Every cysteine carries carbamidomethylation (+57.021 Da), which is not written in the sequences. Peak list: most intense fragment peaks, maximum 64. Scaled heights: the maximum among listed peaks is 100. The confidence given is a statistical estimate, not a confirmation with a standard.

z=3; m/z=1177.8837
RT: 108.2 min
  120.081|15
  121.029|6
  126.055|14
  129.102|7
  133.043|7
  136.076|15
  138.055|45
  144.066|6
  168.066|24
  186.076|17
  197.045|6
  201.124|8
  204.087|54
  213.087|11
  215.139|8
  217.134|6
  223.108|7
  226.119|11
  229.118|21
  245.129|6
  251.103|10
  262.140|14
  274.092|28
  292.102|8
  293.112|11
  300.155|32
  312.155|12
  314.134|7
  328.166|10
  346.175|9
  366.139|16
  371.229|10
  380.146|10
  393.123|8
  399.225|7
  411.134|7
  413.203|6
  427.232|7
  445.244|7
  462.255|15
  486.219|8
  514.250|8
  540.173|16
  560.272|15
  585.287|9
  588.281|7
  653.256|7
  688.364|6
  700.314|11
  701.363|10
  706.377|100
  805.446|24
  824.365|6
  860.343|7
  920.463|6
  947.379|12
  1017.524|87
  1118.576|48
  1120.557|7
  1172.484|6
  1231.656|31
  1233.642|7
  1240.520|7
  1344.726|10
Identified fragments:
262.140 y2 +DK
462.255 y4 +TV
706.377 y6 +PF
805.446 y7 +V
920.463 y8 +D
1017.524 y9 +P
1118.576 y10 +T
1231.656 y11 +I
229.118 b2 +VE
300.155 b3 +A
399.225 b4 +V
514.250 b5 +D
585.287 b6 +A
700.314 b7 +D
860.343 b8 +C
947.379 b9 +S
1172.484 b11 +PQ
129.102 y1-H2O
688.364 y6-H2O
201.124 a2
371.229 a4
213.087 internal PD
215.139 internal IT
217.134 internal PF-CO
223.108 internal SY-CO
226.119 internal PQ
245.129 internal PF
251.103 internal SY
293.112 internal YE
312.155 internal PDV
314.134 internal TPD
328.166 internal PFT-H2O
346.175 internal PFT
380.146 internal SYE
393.123 internal CSY-H2O
411.134 internal CSY
413.203 internal TPDV
445.244 internal VPFT
540.173 internal CSYE
560.272 internal PFTVD
588.281 internal PQFSQ
701.363 internal PQFSQI
120.081 imm. F
133.043 imm. C(cam)
136.076 imm. Y
Proposed sequence: VEAVDADCSPQFSQICSYEIITPDVPFTVDK as its M+1 isotope (90%)
Mods: only the fixed ones
Chemical formula: C155H236N36O54S2
Monoisotopic mass: 3529.6269 Da
Explained intensity: 71%
Backbone bonds with an ion: 17 of 30
From protein: Calsyntenin-1 (CLSTN1, O94985)
Residues: 185-215
Protein's organism: Homo sapiens
Observed mass: 3530.629 Da (M+1 peak)

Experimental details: Material from Homo sapiens was analysed. Sample conditions: material: cerebrospinal fluid; method: label-free nanoLC-MS/MS, Q Exactive DDA Top12. Fragmentation was carried out by HCD.